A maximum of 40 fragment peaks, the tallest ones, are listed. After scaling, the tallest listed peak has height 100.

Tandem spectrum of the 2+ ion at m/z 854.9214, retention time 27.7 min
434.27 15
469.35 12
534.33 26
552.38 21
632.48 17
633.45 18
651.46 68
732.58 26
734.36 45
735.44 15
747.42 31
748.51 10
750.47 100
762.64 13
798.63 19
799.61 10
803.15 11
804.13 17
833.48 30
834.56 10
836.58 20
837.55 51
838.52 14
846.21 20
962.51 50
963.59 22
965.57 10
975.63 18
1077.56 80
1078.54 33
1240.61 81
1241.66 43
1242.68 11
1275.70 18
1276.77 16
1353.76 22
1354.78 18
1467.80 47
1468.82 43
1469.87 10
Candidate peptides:
1. LKNLYDEVNADESAK 0.99
Chemical formula: C73H117N19O28
Precursor error: -1.9 ppm
Intensity explained: 63%
Bonds covered: 9 of 14
Protein: UPF0342 protein YheA (yheA, O07542)
Position in protein: 25-39
Precursor neutral mass: 1707.828 Da
Residues whose order the peaks leave open: N9-D11, E12-K15
What each peak is:
ion	m/z
y4	434.27
b4	469.35
b5	632.48
y7	734.36
y7 isotope	735.44
b6	747.42
b6 isotope	748.51
y14^2	798.63
y8	833.48
y8 isotope	834.56
precursor-H2O^2	846.21
y9	962.51
y9 isotope	963.59
b8	975.63
y10	1077.56
y10 isotope	1078.54
y11	1240.61
y11 isotope	1241.66
b11	1275.70
b11 isotope	1276.77
y12	1353.76
y12 isotope	1354.78
y13	1467.80
y13 isotope	1468.82

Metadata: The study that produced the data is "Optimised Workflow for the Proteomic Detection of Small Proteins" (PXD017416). Taxon: Bacillus subtilis subsp. subtilis str. 168. Sample conditions: strain: 168 trp+; material: cells (intracellular proteins); extract: Arg-C digest; method: LTQ Orbitrap Elite, CID. Fragmented by CID. Low-resolution MS/MS; allow 0.5 m/z on fragment masses.